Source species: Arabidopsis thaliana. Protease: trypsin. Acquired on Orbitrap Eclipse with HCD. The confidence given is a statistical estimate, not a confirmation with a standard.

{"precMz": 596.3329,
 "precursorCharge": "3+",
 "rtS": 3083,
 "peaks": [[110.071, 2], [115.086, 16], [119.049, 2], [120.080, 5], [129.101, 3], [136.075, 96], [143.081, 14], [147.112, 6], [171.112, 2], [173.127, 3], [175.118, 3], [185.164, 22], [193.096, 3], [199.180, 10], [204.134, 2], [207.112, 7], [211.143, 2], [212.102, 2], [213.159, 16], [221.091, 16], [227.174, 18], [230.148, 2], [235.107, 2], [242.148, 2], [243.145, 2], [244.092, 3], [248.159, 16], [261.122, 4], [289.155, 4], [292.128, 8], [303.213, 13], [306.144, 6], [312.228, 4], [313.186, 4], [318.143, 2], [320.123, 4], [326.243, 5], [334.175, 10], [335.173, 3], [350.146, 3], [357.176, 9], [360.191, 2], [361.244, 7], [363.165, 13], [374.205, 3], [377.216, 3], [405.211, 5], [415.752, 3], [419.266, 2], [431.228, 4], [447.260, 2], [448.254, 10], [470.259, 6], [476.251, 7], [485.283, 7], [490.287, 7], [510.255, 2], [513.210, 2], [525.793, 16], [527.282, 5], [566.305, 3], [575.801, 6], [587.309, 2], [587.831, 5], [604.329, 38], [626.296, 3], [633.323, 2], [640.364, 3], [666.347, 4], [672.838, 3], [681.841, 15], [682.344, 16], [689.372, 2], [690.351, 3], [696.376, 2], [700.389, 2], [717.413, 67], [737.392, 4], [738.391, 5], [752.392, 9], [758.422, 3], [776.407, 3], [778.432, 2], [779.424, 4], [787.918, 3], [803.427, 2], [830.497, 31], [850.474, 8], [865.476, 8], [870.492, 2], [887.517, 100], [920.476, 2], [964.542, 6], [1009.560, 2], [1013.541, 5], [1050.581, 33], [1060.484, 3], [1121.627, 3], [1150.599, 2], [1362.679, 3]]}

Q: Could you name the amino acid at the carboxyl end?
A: Arginine, R.

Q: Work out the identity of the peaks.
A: [(175.118, "y1"), (303.213, "y2"), (737.392, "y6"), (850.474, "y7"), (1013.541, "y8"), (1150.599, "y9"), (575.801, "y9²⁺"), (633.323, "y10²⁺"), (1362.679, "y11"), (681.841, "y11²⁺"), (738.391, "y12²⁺"), (787.918, "y13²⁺"), (213.159, "b2"), (312.228, "b3"), (1050.581, "b9"), (525.793, "b9²⁺"), (360.191, "y6-H2O²⁺"), (672.838, "y11-H2O²⁺"), (185.164, "a2"), (350.146, "int PDH"), (513.210, "int PDHY"), (110.071, "H immonium"), (120.080, "F immonium"), (136.075, "Y immonium"), (682.344, "y11²⁺ 13C")]

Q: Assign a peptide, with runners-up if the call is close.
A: IVVIPDHYIFTADKR (near certain, 99%)
Probably mixed in: AAYGLINEITK (2+), giving b2 143.081, y1 147.112, y2 248.159, b3 306.144, y3 361.244, b4 363.165, b5 476.251, y4 490.287, y5 604.329, y6 717.413, y7 830.497, y8 887.517